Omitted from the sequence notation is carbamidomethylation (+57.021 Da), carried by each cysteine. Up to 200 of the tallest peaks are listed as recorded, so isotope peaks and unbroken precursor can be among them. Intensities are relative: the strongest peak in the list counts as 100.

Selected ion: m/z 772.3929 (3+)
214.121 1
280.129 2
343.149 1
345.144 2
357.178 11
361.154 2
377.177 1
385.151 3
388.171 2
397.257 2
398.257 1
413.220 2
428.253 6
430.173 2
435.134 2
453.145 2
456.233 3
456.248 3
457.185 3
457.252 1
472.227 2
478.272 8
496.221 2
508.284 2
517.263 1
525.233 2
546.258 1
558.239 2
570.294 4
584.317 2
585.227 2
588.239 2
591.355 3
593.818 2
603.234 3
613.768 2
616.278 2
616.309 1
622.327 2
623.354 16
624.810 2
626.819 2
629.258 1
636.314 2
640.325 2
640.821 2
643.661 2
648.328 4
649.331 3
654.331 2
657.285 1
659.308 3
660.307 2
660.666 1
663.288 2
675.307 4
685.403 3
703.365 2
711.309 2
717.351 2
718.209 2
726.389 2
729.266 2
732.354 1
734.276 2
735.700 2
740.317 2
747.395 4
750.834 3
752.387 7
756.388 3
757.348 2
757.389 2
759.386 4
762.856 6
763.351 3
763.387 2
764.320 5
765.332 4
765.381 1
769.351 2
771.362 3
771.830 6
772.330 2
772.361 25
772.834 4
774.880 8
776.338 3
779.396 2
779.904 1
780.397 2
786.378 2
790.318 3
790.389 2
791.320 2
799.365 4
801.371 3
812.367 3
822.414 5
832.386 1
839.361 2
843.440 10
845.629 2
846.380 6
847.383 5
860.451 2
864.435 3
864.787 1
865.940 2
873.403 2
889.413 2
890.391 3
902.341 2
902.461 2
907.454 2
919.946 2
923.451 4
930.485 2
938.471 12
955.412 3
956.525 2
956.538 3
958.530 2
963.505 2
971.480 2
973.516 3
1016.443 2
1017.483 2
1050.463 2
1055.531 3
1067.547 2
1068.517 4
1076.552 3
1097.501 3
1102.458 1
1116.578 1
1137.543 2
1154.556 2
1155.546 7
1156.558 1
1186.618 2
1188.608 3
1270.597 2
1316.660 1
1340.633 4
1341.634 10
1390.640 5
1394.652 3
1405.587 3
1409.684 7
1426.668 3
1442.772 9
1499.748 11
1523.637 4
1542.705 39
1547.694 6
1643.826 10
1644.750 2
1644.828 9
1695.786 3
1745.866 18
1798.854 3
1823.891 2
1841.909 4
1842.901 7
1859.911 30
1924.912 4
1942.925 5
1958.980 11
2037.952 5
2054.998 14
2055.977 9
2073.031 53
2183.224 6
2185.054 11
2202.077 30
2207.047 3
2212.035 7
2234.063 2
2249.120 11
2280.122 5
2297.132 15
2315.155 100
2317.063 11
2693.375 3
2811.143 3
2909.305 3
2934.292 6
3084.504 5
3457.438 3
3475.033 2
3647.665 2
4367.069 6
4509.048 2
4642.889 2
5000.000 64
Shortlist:
1. LENVNTSDKETQIDHISMLK, 99%
Error: +4.1 ppm
Intensity explained: 36%
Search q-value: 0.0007
Order taken from the database: T6-S7, K9-Q12, D14-H15, M18-K20
Annotated peaks: b3 357.178 | y7-H2O^2 413.220 | a4 428.253 | b4 456.248 | b4 isotope 457.252 | y4 478.272 | b5 570.294 | y10-H2O^2 584.317 | y5 591.355 | y13^2 779.396 | y13^2 isotope 779.904 | y7 843.440 | y15-H2O^2 864.435 | b8 873.403 | y8 956.538 | y17-NH3^2 971.480 | y9-NH3 1067.547 | b12-H2O 1341.634 | y12 1442.772 | y15 1745.866 | y16-H2O 1841.909 | y16-NH3 1842.901 | y16 1859.911 | b17 1924.912 | y17 1958.980 | b18-H2O 2037.952 | y18-H2O 2054.998 | y18 2073.031 | y19-NH3 2185.054 | y19 2202.077 | p 2315.155

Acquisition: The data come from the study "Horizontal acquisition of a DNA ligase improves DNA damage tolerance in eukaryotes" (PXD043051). Origin (species): Adineta vaga. Sample conditions: material: whole animal soluble protein extract. Digestion protease: trypsin. The peptides were measured on timsTOF Pro.